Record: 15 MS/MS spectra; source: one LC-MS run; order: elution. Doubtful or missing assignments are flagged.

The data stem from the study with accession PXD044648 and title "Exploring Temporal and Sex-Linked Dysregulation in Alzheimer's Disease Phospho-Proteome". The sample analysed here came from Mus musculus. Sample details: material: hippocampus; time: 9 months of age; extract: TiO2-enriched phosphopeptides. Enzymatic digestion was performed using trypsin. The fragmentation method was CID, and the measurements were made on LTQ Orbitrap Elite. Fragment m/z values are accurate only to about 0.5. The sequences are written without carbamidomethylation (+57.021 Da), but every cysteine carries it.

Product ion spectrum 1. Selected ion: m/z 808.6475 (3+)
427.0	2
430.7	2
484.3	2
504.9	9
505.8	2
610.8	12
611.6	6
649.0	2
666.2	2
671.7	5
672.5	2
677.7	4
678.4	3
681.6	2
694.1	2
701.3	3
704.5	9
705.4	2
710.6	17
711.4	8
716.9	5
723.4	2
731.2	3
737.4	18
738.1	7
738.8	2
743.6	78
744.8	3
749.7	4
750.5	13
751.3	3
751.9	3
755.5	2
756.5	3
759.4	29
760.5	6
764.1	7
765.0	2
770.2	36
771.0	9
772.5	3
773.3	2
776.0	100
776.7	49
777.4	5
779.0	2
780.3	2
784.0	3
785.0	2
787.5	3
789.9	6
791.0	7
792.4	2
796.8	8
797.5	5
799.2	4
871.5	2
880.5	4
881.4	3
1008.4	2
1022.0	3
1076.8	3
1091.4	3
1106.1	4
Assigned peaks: y(6)+ (701.3), y(9)++ (504.9), y(11)++ (610.8), y(13)++ (772.5), y(15)++ (880.5), y(18)+++ (710.6), y(18)-H2O+++ (704.5), p-H3PO4+++ (776.0)
Likeliest peptide: T[Phospho]NS[Phospho]SDSERS[Phospho]PDLGHSTQIPR
Reliability: 30%
Other candidates: T[Phospho]NSS[Phospho]DSERS[Phospho]PDLGHSTQIPR - 25%; TNS[Phospho]S[Phospho]DSERS[Phospho]PDLGHSTQIPR - 15%; T[Phospho]NSSDS[Phospho]ERS[Phospho]PDLGHSTQIPR - 10%
Species: Mus musculus

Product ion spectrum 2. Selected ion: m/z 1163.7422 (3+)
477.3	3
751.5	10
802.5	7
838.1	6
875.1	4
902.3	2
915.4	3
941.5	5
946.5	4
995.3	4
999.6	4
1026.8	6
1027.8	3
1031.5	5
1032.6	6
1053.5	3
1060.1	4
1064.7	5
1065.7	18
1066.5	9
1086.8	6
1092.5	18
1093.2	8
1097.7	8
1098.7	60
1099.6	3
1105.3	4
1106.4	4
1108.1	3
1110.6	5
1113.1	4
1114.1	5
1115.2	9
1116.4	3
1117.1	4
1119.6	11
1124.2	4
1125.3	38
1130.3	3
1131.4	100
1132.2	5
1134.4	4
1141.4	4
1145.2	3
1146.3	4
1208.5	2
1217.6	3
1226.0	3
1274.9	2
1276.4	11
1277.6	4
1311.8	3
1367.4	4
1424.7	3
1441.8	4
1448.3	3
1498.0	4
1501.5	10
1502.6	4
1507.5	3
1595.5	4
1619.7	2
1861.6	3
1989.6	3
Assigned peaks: y(4)+ (477.3), y(8)+ (915.4), y(14)++ (802.5), y(15)++ (838.1), y(16)++ (902.3), y(21)++ (1274.9), y(27)++ (1595.5), b(9)+ (941.5), y(21)-H3PO4++ (1226.0), b(13)-H2O++ (751.5), b(19)-NH3++ (1093.2), b(20)-H3PO4++ (1117.1), b(13)-H2O+ or b(27)-H3PO4++ (1501.5), p-H3PO4+++ (1131.4)
Likeliest peptide: TPTPLMANDS[Phospho]TET[Phospho]S[Phospho]EAGEEEEDHEGDSENK
Reliability: 35%
Other candidates: TPTPLMANDS[Phospho]T[Phospho]ETS[Phospho]EAGEEEEDHEGDSENK - 25%; TPTPLMANDST[Phospho]ET[Phospho]S[Phospho]EAGEEEEDHEGDSENK - 10%; TPTPLMANDS[Phospho]T[Phospho]ET[Phospho]SEAGEEEEDHEGDSENK - 10%

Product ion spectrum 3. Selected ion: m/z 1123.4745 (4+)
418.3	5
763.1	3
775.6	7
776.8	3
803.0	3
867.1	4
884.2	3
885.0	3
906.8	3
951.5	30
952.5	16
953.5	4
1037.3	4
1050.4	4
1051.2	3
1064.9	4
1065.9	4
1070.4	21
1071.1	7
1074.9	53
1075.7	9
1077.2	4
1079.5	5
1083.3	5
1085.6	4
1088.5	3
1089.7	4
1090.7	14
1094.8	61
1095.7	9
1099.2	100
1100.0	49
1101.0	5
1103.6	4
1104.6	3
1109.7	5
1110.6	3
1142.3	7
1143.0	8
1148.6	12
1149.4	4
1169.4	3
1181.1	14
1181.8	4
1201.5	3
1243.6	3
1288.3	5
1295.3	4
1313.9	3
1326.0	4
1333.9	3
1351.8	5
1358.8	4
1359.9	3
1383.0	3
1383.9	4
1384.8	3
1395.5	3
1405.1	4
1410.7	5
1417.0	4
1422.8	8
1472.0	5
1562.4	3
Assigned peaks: y(4)+ (418.3), y(30)+++ (1181.1), b(9)+ (951.5), y(11)-H3PO4+ (1088.5), y(25)-H3PO4++ (1422.8), y(29)+++ or a(11)+ (1148.6), p-H3PO4++++ (1099.2), b(9)+ iso1 (952.5)
Likeliest peptide: KDVPLGPEDPKEEDGS[Phospho]FDYS[Phospho]DEDNKPLQGSQTS[Phospho]LDGTIK
Reliability: 10%
Other candidates: KDVPLGPEDPKEEDGSFDYS[Phospho]DEDNKPLQGS[Phospho]QTS[Phospho]LDGTIK - 10%; KDVPLGPEDPKEEDGS[Phospho]FDYS[Phospho]DEDNKPLQGS[Phospho]QTSLDGTIK - 5%; KDVPLGPEDPKEEDGS[Phospho]FDYSDEDNKPLQGS[Phospho]QTS[Phospho]LDGTIK - 5%

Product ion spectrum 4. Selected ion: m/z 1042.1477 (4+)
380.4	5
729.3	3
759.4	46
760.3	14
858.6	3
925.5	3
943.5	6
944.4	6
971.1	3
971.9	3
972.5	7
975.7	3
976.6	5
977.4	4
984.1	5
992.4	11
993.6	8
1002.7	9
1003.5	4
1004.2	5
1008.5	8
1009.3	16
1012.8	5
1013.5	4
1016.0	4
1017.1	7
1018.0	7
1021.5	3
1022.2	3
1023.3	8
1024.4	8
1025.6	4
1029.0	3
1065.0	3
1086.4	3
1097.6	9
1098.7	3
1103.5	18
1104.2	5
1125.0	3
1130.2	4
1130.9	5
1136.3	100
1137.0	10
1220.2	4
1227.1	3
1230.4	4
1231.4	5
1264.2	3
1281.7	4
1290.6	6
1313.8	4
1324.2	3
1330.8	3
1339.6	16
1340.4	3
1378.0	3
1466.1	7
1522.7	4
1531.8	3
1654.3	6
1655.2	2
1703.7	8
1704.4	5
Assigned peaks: y(7)+ (759.4), y(8)+ (858.6), y(9)+ (972.5), y(10)+ (1103.5), b(22)++ (1339.6), b(29)+++ (1136.3), b(8)-H3PO4+ (1013.5), b(22)-H3PO4++ (1290.6), y(7)+ iso1 (760.3)
Likeliest peptide: EETEYEYS[Phospho]GS[Phospho]EEEDDSHGEEGEPSSIMNVPGESTLR as its M+1 isotope
Reliability: 10%
Other candidates: EETEYEYS[Phospho]GSEEEDDS[Phospho]HGEEGEPSSIMNVPGESTLR as its M+1 isotope - 10%; EETEYEYSGS[Phospho]EEEDDS[Phospho]HGEEGEPSSIMNVPGESTLR as its M+1 isotope - 10%

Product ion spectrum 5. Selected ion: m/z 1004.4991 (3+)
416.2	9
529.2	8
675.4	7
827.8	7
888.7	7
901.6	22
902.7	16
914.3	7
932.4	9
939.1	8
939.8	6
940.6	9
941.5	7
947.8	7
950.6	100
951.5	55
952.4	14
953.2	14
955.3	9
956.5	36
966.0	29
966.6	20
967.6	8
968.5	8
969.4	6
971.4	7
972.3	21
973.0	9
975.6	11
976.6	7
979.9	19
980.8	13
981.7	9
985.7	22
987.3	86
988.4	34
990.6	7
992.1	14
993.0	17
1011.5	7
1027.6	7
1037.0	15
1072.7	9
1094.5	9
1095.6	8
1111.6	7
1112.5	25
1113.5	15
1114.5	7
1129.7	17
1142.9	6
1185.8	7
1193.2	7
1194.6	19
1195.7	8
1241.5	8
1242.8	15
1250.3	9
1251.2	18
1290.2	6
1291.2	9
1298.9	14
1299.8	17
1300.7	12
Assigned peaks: y(4)+ (416.2), y(5)+ (529.2), y(13)++ (675.4), y(18)++ (950.6), y(20)++ (1037.0), y(22)++ (1129.7), b(9)+ (940.6), b(10)+ (1011.5), b(11)+ (1112.5), b(25)++ (1298.9), y(19)-H2O++ (992.1), y(20)-H3PO4++ (987.3), y(20)-H2O++ (1027.6), b(11)-H2O+ (1094.5), b(19)-H2O++ (985.7), b(24)-H3PO4++ (1193.2), p-H3PO4+++ (972.3), b(11)-H2O+ iso1 (1095.6), b(11)+ iso1 (1113.5)
Likeliest peptide: AELVVIEDAATPREPAPLN[Deamidated]GS[Phospho]AAELPATK
Reliability: 40%
Other candidates: none

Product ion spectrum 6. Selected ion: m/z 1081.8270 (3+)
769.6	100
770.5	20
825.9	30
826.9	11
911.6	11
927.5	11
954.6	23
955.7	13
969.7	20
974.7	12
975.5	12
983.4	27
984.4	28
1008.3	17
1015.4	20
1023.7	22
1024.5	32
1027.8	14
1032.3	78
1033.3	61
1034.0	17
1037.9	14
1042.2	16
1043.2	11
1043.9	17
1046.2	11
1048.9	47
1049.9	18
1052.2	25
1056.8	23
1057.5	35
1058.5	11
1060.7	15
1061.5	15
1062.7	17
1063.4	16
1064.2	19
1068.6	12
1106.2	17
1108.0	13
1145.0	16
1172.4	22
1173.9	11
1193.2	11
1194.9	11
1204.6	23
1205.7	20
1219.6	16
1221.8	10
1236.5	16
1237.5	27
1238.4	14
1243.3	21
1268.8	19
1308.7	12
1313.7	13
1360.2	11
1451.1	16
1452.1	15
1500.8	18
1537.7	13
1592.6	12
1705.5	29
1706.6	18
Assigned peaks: no assignments
Likeliest peptide: no reliable match

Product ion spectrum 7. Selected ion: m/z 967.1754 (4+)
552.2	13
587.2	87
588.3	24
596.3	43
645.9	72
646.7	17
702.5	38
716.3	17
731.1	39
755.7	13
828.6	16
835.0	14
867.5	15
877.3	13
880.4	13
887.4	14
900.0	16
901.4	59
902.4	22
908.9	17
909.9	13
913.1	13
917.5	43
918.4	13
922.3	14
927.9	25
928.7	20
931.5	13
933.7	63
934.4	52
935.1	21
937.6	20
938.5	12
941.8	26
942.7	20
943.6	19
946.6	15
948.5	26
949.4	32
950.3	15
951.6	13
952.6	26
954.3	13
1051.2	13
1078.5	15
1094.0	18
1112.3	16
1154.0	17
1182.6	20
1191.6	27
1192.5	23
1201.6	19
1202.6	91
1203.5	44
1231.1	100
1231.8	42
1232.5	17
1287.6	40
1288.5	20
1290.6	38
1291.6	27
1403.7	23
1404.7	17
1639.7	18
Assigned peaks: y(5)+ (587.2), y(6)+ (716.3), y(19)++ (1154.0), y(20)++ (1202.6), y(21)++ (1231.1), y(22)++ (1287.6), b(5)+ (552.2), b(10)+ (1078.5), b(11)+ (1191.6), b(11)++ (596.3), b(12)+ (1290.6), b(12)++ (645.9), b(13)+ (1403.7), b(13)++ (702.5), b(14)++ (731.1), b(17)++ (901.4), b(18)++ (949.4), y(5)+ iso1 (588.3), b(11)+ iso1 (1192.5), b(12)+ iso1 (1291.6), b(13)+ iso1 (1404.7)
Likeliest peptide: VPELLGPEDQLVLGPDQPEDEVGES[Phospho]S[Phospho]EEEPVESR as its M+2 isotope
Reliability: 85%
Other candidates: none
Theoretical neutral mass: 3862.6599 Da; Bond coverage: 11 of 33; Species: Mus musculus

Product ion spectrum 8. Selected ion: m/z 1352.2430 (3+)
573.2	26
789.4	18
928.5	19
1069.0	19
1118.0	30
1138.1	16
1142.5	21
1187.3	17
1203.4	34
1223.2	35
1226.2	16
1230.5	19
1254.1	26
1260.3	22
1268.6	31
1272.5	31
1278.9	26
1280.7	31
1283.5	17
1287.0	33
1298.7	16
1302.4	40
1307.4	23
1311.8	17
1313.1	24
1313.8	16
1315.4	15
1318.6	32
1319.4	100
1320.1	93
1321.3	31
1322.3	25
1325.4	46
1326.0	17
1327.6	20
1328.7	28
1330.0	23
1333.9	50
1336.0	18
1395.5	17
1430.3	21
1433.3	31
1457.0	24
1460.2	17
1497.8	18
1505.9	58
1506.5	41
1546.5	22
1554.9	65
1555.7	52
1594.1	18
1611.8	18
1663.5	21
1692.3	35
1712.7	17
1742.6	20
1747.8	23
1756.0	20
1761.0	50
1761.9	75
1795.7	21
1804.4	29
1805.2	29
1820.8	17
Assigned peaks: y(5)+ (573.2), y(10)+ (1280.7), y(11)+ (1395.5), y(14)+ (1742.6), y(18)++ (1118.0), y(23)++ (1325.4), y(26)++ (1506.5), y(27)++ (1554.9), y(30)++ (1712.7), y(31)++ (1761.0), y(32)++ (1804.4), y(32)+++ (1203.4), b(25)++ (1330.0), y(7)-H3PO4+ (789.4), y(20)-H2O++ (1230.5), b(9)-H2O+ (928.5), b(27)-H2O++ (1460.2), b(31)-H3PO4++ (1692.3), y(30)-H3PO4++ or b(17)+ (1663.5), p-H3PO4+++ (1319.4)
Likeliest peptide: EFGISPSDIPFSQGGGSRPDLS[Phospho]PSYDYDDFS[Phospho]PSITR as its M+1 isotope
Reliability: 40%
Other candidates: EFGISPSDIPFSQ[Deamidated]GGGSRPDLS[Phospho]PSYDYDDFS[Phospho]PSITR - 25%; EFGISPSDIPFSQGGGS[Phospho]RPDLSPSYDYDDFS[Phospho]PSITR as its M+1 isotope - 10%

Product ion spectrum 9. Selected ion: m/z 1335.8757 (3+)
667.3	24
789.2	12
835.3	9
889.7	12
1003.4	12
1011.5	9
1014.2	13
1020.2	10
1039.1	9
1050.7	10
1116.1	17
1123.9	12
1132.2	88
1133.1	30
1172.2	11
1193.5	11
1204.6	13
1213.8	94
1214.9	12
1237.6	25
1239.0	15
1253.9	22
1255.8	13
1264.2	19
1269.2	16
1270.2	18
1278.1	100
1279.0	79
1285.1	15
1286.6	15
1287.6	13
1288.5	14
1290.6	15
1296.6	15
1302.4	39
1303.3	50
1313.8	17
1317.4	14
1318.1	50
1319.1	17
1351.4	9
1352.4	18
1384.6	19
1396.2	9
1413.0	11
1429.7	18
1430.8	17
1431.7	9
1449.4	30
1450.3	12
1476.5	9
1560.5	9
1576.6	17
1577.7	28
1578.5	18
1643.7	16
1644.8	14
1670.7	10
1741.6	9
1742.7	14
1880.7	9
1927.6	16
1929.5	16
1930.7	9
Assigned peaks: y(7)+ (667.3), y(14)+ (1429.7), y(15)+ (1576.6), y(20)++ (1039.1), y(22)++ (1132.2), y(23)++ (1213.8), y(24)++ (1278.1), y(26)++ (1384.6), b(12)+ (1449.4), b(14)+ (1741.6), b(16)+ (1927.6), b(18)++ (1050.7), b(35)++ (1929.5), y(24)-H2O++ (1269.2), b(12)-H3PO4+ (1351.4), b(13)-H2O+ (1560.5), b(14)-H3PO4+ (1643.7), b(22)-H3PO4++ (1239.0), p-H3PO4+++ (1302.4), y(14)+ iso1 (1430.8), b(12)+ iso1 (1450.3), b(14)-H3PO4+ iso1 (1644.8)
Likeliest peptide: NM[Oxidation]QPT[Phospho]ES[Phospho]ADSLVEYGEGDQSIFNEDGSFIGAYTGAK as its M+2 isotope
Reliability: 30%
Other candidates: NM[Oxidation]QPTES[Phospho]ADS[Phospho]LVEYGEGDQSIFNEDGSFIGAYTGAK as its M+2 isotope - 25%; NM[Oxidation]QPT[Phospho]ESADS[Phospho]LVEYGEGDQSIFNEDGSFIGAYTGAK as its M+2 isotope - 20%; NM[Oxidation]QPT[Phospho]ESADS[Phospho]LVEYGEGDQSIFN[Deamidated]EDGSFIGAYTGAK as its M+1 isotope - 5%

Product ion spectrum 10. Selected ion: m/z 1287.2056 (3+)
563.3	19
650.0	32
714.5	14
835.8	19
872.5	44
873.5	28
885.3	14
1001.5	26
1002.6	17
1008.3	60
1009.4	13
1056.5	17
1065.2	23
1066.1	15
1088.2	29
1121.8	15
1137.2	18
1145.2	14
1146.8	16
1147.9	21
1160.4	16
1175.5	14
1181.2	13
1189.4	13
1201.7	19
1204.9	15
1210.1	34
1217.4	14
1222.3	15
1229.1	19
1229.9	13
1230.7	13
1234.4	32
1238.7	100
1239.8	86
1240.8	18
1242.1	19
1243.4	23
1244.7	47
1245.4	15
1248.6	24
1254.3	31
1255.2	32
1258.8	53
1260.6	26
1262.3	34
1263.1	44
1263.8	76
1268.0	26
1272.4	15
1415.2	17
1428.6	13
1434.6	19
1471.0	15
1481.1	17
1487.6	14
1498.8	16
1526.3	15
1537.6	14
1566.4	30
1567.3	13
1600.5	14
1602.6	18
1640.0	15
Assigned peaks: y(5)+ (563.3), y(8)+ (872.5), y(9)+ (1001.5), y(12)++ (650.0), y(13)++ (714.5), y(19)++ (1065.2), y(20)++ (1146.8), y(23)++ (1238.7), y(28)++ (1537.6), y(29)++ (1602.6), y(11)+ or y(22)-H2O++ (1201.7), p-H3PO4+++ (1254.3), y(8)+ iso1 (873.5), y(9)+ iso1 (1002.6)
Likeliest peptide: LIS[Phospho]DFEDT[Phospho]DGEGGAYTDNELEEPAEEPLVSSITR as its M+1 isotope
Reliability: 40%
Other candidates: LIS[Phospho]DFEDTDGEGGAYT[Phospho]DNELEEPAEEPLVSSITR as its M+1 isotope - 25%; LIS[Phospho]DFEDTDGEGGAY[Phospho]TDNELEEPAEEPLVSSITR as its M+1 isotope - 15%; LISDFEDT[Phospho]DGEGGAYT[Phospho]DNELEEPAEEPLVSSITR as its M+1 isotope - 5%
Species: Mus musculus

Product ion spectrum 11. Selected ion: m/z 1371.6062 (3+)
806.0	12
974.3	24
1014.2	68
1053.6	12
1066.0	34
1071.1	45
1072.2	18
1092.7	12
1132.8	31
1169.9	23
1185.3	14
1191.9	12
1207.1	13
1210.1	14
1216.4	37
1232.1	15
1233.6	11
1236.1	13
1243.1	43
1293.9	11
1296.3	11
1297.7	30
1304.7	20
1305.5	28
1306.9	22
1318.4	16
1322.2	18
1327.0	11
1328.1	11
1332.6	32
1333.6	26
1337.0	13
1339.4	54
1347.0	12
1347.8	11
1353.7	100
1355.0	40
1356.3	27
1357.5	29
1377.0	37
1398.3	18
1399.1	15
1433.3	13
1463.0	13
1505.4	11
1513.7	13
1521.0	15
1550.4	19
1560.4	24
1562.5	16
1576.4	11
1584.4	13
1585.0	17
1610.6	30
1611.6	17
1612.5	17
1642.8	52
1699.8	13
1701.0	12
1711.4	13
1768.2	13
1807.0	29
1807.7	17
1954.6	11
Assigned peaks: y(9)+ (1053.6), y(13)+ (1513.7), y(14)+ (1610.6), y(14)++ (806.0), y(18)++ (1014.2), y(19)++ (1071.1), y(21)++ (1191.9), y(25)++ (1398.3), y(26)++ (1463.0), y(30)++ (1699.8), b(12)+ (1318.4), b(20)++ (1092.7), y(32)++ or y(33)-H3PO4++ (1807.7), p-H3PO4+++ (1339.4), y(14)+ iso1 (1611.6)
Likeliest peptide: DLATVNTN[Deamidated]PFDEPDVTELNPFGDPDSEEPITETTS[Phospho]PK
Reliability: 45%
Other candidates: DLATVN[Deamidated]TNPFDEPDVTELNPFGDPDSEEPITETTS[Phospho]PK - 15%; DLATVNTNPFDEPDVTELN[Deamidated]PFGDPDSEEPITETTS[Phospho]PK - 10%

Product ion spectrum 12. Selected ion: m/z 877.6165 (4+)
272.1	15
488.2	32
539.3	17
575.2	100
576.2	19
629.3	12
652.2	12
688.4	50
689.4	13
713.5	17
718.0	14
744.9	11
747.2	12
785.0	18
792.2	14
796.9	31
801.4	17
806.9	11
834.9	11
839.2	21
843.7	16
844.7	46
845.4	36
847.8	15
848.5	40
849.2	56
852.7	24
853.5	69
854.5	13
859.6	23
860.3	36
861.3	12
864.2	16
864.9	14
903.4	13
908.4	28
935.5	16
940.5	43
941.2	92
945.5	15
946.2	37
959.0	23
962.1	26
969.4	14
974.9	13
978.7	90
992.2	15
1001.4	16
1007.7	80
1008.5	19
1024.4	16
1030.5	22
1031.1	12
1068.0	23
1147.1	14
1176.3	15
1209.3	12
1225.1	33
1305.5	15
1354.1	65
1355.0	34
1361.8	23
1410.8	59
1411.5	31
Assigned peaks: y(2)+ (272.1), y(4)+ (488.2), y(5)+ (575.2), y(6)+ (688.4), y(7)+ (801.4), y(12)++ (713.5), y(13)++ (796.9), y(16)++ (1001.4), b(19)++ (1147.1), b(20)++ (1225.1), b(22)++ (1354.1), b(23)++ (1410.8), b(6)-H3PO4+ (629.3), b(23)-H3PO4++ (1361.8), y(5)+ iso1 (576.2), y(6)+ iso1 (689.4)
Likeliest peptide: S[Phospho]TEESLSEDAFTES[Phospho]ELS[Phospho]PIREELLSSEPR
Reliability: 25%
Other candidates: STEES[Phospho]LSEDAFTES[Phospho]ELS[Phospho]PIREELLSSEPR - 20%; STEESLS[Phospho]EDAFTES[Phospho]ELS[Phospho]PIREELLSSEPR - 20%; ST[Phospho]EESLSEDAFTES[Phospho]ELS[Phospho]PIREELLSSEPR - 10%

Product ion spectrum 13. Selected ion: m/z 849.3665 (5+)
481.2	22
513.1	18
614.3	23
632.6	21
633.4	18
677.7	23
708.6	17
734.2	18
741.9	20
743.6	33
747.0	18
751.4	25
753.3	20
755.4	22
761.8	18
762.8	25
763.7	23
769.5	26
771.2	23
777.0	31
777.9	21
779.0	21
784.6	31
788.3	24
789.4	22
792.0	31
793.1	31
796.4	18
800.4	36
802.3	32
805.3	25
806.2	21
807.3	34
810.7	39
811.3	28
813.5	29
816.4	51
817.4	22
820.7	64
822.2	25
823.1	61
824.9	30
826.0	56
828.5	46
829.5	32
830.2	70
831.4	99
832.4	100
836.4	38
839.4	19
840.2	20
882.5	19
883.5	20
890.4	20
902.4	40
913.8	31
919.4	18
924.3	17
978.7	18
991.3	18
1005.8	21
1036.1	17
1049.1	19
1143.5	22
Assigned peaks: y(6)+ (614.3), y(7)+ (743.6), y(8)+ (890.4), y(22)++ (1143.5)
Likeliest peptide: DVAGAS[Phospho]WGNVSGEEEEEEDGPAVLVEQLTDSAM[Oxidation]EPTGPSR as its M+2 isotope
Reliability: 40%
Other candidates: DVAGASWGNVS[Phospho]GEEEEEEDGPAVLVEQLTDSAM[Oxidation]EPTGPSR as its M+2 isotope - 5%

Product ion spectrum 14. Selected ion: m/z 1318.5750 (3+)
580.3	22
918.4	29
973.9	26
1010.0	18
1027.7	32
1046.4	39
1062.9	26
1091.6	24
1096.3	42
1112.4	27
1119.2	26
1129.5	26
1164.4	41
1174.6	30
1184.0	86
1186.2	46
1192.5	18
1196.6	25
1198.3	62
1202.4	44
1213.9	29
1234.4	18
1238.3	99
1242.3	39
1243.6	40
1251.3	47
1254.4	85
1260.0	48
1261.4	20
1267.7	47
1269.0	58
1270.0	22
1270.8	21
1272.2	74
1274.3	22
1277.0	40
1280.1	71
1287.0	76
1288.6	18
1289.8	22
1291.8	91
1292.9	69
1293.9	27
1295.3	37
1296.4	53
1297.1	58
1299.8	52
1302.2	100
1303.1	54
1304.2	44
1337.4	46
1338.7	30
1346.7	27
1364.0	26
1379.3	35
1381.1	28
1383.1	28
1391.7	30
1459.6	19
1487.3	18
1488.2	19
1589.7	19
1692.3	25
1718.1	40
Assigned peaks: y(8)+ (918.4), y(10)+ (1046.4), y(11)+ (1174.6), y(12)+ (1337.4), y(26)++ (1391.7), b(14)+ (1487.3), b(23)++ (1202.4), b(33)++ (1718.1), b(22)-H3PO4++ (1096.3), b(26)-H2O++ (1381.1), a(14)+ (1459.6), b(14)+ iso1 (1488.2)
Likeliest peptide: GGSS[Phospho]DLSDEDEDAEDSSANIITDLVYQGASLQAQTDR as its M+1 isotope
Reliability: 10%
Other candidates: GGS[Phospho]SDLSDEDEDAEDSSANIITDLVYQGASLQAQTDR as its M+1 isotope - 10%; GGSSDLS[Phospho]DEDEDAEDSSANIITDLVYQGASLQAQTDR as its M+1 isotope - 10%; GGSSDLSDEDEDAEDS[Phospho]SAN[Deamidated]IITDLVYQGASLQAQTDR - 10%

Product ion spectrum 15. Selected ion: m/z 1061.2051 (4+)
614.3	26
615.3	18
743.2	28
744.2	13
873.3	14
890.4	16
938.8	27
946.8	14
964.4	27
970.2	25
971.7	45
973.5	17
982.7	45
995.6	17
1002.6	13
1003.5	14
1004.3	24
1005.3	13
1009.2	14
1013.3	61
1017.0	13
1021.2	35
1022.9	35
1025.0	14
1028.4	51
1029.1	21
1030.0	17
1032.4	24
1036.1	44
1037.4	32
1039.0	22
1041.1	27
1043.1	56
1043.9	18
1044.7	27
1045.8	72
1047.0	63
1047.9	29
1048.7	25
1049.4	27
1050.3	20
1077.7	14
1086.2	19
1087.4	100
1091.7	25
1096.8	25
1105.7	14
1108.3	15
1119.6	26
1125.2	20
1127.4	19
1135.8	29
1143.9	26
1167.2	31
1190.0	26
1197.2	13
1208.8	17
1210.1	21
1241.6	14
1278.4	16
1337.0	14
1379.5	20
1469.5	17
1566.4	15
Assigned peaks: no assignments
Likeliest peptide: no reliable match